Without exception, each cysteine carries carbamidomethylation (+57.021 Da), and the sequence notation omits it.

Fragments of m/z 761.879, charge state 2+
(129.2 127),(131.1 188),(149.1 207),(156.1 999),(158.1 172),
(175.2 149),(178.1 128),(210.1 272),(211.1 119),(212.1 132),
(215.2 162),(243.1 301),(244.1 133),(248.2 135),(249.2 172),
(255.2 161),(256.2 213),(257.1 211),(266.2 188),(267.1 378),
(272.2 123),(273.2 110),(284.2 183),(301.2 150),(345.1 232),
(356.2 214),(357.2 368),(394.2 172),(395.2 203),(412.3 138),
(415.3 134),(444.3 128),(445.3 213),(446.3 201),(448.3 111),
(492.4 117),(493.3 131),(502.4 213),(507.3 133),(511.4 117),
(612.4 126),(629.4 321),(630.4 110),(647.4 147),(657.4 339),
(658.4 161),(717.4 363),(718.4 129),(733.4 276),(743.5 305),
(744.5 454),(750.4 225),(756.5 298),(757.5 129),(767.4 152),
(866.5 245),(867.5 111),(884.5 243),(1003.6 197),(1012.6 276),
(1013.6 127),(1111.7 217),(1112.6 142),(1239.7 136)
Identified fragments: [(156.1, "y1 +H"), (284.2, "y2 +Q"), (412.3, "y3 +Q"), (511.4, "y4 +V"), (767.4, "y6 +QQ"), (866.5, "y7 +V"), (1003.6, "y8 +H"), (243.1, "b2 +IE"), (357.2, "b3 +N"), (657.4, "b5 +YH"), (756.5, "b6 +V"), (884.5, "b7 +Q"), (1012.6, "b8 +Q"), (1111.7, "b9 +V"), (1239.7, "b10 +Q"), (266.2, "y2-H2O"), (267.1, "y2-NH3"), (394.2, "y3-H2O"), (395.2, "y3-NH3"), (493.3, "y4-H2O"), (750.4, "y6-NH3"), (215.2, "a2"), (629.4, "a5"), (502.4, "b4-H2O or y8++"), (658.4, "b5 isotope"), (757.5, "b6 isotope"), (867.5, "y7 isotope"), (1013.6, "b8 isotope"), (1112.6, "b9 isotope")]
Assignment: IENYHVQQVQQH
Estimated confidence: 0.99
Mods: none
Formula: C66H99N21O21
Theoretical neutral mass: 1521.7324 Da
Intensity explained: 52%
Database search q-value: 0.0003
Protein: Sperm-associated antigen 6 (TB927.1.2670, Q4GYV5)
Residues: 502-513
Organism: Trypanosoma brucei

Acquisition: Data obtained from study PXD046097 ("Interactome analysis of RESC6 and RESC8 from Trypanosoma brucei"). The sample was prepared from Trypanosoma brucei. Conditions of this sample: strain: procyclic form 29-13; material: mitochondrial extract; extract: streptavidin pulldown of biotinylated proteins; genotype: RESC6-TurboID, RESC14 RNAi. The digest was prepared with trypsin. Measured on Orbitrap Fusion Lumos (HCD). Fragment m/z values are accurate only to about 0.5.